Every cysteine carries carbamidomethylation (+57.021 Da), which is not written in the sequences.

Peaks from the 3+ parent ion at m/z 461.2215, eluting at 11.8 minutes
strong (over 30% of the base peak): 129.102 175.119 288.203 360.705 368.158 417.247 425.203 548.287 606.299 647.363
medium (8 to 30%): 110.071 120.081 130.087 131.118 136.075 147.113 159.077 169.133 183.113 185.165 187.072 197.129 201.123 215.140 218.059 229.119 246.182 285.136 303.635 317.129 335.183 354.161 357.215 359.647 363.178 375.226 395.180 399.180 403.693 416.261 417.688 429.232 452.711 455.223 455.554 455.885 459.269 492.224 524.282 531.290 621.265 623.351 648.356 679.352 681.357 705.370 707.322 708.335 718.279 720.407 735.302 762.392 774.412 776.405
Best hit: KN[-17.0265]HENEVMELR
P(correct): 0.65
Other contenders: KNHEN[-17.0265]EVMELR - 0.05
Neutral mass: 1380.643 Da
Annotated peaks, taking the likeliest candidate:
mz,ion
175.119,y1
288.203,y2
417.247,y3
548.287,y4
647.363,y5
776.405,y6
363.178,b3
492.224,b4
303.635,b5 2+
735.302,b6
368.158,b6 2+
417.688,b7 2+
718.279,b6-NH3
359.647,b6-NH3 2+
335.183,a3
455.223,p-H2O 3+
455.554,p-NH3 3+
110.071,imm H
455.885,p-NH3 3+ isotope

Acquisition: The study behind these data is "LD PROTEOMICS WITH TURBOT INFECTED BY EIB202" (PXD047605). The sample analysed here came from Scophthalmus maximus. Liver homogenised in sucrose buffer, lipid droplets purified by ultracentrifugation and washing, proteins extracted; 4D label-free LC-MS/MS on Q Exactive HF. Experimental condition: material: liver lipid droplets; time: 48 hours post-injection; treatment: PBS injection (control). Proteolytic enzyme: trypsin. How were the spectra acquired? On Q Exactive HF, using HCD.